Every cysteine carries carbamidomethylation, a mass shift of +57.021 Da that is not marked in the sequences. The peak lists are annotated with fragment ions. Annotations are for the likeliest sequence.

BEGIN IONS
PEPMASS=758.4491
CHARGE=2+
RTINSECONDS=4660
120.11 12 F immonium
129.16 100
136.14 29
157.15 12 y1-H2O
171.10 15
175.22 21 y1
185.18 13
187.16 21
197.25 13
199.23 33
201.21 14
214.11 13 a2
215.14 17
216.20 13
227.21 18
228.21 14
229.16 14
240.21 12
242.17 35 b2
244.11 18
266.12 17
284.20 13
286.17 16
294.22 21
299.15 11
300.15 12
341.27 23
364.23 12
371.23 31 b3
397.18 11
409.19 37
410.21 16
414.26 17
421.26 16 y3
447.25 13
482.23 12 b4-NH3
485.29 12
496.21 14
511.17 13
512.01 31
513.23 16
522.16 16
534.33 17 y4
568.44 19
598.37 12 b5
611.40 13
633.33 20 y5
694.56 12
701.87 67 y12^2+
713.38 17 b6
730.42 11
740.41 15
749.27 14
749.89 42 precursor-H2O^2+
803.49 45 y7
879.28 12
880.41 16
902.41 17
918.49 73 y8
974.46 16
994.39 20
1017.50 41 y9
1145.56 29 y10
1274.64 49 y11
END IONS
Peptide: IKEQVDGLVIVFR
Match probability: 0.99
Modifications: none
Elemental formula: C70H118N18O19
Calculated monoisotopic mass: 1514.8821 Da
Mass error: +1.0 ppm
Intensity explained: 40%
Bonds covered: 10 of 12
Protein: Putative tail sheath protein (SPN3US_0256, G5DEZ9)
Observed mass: 1514.884 Da
Order not fixed by the main ion series: G7-L8, V11-F12

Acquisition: The sample was obtained from Salmonella phage SPN3US. The sample: material: cells; medium: M9CA medium with glucose. Protease used: trypsin. Data were collected on Orbitrap Fusion Lumos. Low-resolution MS/MS; allow 0.5 m/z on fragment masses.